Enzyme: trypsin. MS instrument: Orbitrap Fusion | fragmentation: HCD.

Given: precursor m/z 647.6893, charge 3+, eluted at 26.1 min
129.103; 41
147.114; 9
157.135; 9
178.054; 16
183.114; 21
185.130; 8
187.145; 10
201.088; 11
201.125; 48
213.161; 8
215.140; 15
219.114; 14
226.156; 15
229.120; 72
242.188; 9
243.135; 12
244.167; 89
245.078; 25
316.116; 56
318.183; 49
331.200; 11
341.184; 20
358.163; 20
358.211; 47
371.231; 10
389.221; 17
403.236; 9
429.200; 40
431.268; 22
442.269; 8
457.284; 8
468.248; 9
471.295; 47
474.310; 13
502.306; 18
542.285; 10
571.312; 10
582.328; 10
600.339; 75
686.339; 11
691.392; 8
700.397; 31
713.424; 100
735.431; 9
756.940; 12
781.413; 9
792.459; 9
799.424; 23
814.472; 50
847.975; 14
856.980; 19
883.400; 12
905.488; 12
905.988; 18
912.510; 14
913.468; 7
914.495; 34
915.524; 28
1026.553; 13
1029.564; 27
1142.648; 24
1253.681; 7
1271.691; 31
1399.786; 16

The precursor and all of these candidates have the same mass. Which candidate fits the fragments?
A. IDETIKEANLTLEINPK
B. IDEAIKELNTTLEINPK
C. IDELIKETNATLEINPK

Answer: B
The b and y ions that match come to 13 for A, 24 for B and 12 for C.

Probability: 0.99
Peak labels: 147.114 [y1]; 244.167 [y2]; 358.211 [y3]; 471.295 [y4]; 600.339 [y5]; 713.424 [y6]; 814.472 [y7]; 915.524 [y8]; 1029.564 [y9]; 1142.648 [y10]; 1271.691 [y11]; 1399.786 [y12]; 700.397 [y12^2]; 756.940 [y13^2]; 792.459 [y14^2]; 856.980 [y15^2]; 914.495 [y16^2]; 229.120 [b2]; 358.163 [b3]; 429.200 [b4]; 542.285 [b5]; 799.424 [b7]; 912.510 [b8]; 1026.553 [b9]; 129.103 [y1-H2O]; 226.156 [y2-H2O]; 341.184 [y3-NH3]; 582.328 [y5-H2O]; 1253.681 [y11-H2O]; 691.392 [y12-H2O^2]; 847.975 [y15-H2O^2]; 905.488 [y16-H2O^2]; 905.988 [y16-NH3^2]; 781.413 [b7-H2O]; 201.125 [a2]; 157.135 [internal AI-CO]; 185.130 [internal AI]; 187.145 [internal TL-CO]; 201.088 [internal EA]; 215.140 [internal TL]; 242.188 [internal IK]; 243.135 [internal EL]; 245.078 [internal DE]; 316.116 [internal DEA]; 371.231 [internal IKE]; 442.269 [internal EAIK]